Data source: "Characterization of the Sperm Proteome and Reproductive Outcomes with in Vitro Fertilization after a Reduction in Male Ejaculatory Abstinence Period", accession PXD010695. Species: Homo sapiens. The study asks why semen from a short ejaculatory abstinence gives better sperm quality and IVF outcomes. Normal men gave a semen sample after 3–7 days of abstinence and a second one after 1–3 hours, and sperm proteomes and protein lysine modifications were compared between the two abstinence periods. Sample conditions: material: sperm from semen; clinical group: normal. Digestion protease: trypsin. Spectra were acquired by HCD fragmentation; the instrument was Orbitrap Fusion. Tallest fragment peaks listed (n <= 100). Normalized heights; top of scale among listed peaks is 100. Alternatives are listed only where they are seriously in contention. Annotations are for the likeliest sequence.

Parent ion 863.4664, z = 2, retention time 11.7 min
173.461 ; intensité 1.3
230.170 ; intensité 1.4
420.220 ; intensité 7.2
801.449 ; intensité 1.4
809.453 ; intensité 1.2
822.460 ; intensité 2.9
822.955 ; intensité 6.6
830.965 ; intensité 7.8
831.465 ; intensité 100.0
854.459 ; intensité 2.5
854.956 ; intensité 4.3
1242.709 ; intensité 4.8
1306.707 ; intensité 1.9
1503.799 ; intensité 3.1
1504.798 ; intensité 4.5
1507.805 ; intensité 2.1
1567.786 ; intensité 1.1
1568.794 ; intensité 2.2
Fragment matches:
230.170	cleaved tag
420.220	y4
831.465	prec-64(2+)
854.459	prec-18(2+)
854.956	prec-17(2+)
1242.709	b7-64
1306.707	b7
Best hit: [TMT6plex]-M[Oxidation]K[TMT6plex]ELSQDSTGR
Probability correct: 60%